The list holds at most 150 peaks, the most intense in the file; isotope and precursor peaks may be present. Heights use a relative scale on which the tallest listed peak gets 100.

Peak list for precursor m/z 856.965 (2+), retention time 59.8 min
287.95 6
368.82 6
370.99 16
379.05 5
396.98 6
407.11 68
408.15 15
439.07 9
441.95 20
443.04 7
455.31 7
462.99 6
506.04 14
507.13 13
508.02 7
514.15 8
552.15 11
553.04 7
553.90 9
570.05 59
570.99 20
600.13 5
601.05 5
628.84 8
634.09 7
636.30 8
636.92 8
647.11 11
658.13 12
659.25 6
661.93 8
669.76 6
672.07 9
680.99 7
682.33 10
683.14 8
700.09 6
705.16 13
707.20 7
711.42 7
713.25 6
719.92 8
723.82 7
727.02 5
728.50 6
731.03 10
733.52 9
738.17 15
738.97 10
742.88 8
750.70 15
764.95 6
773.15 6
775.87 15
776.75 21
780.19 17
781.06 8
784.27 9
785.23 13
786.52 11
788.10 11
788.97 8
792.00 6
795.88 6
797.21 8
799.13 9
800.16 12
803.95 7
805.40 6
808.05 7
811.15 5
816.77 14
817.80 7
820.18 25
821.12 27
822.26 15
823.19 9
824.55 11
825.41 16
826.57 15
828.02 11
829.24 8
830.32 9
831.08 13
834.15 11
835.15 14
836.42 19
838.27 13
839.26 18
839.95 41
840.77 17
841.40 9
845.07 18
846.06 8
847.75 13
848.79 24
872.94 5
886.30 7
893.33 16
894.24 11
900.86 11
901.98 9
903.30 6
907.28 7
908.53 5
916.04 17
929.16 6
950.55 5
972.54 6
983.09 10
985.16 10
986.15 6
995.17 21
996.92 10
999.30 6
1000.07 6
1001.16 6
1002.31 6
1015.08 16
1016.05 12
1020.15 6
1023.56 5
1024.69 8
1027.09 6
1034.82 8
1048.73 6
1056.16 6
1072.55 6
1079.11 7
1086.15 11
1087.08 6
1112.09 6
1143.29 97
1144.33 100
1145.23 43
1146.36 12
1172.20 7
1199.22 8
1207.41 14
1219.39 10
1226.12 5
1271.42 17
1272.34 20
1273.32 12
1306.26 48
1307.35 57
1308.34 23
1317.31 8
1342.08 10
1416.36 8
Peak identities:
407.11 → y3
506.04 → y4
634.09 → y5
705.16 → y6
820.18 → y7
1143.29 → y10
1271.42 → y11
636.30 → y11++
370.99 → b4
441.95 → b5
570.05 → b6
780.19 → b8
893.33 → b9
1207.41 → b12
1306.26 → b13
552.15 → b6-H2O
847.75 → p-H2O++
408.15 → y3 iso1
443.04 → b5 iso1
570.99 → b6 iso1
781.06 → b8 iso1
894.24 → b9 iso1
Sequence: AADLAQPLIDAQVPYK
Match confidence: 99%
PTMs: none
Molecular formula: C78H125N19O24
Monoisotopic mass: 1711.9145 Da
Share of listed intensity explained: 27%
Bonds covered: 9 of 15
Precursor neutral mass: 1711.915 Da
Residues whose order the peaks leave open: A1-L4, P7-L8, P14-K16

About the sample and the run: The peptides result from digestion with trypsin. Precursor fragmentation: CID. Low-resolution MS/MS; allow 0.5 m/z on fragment masses.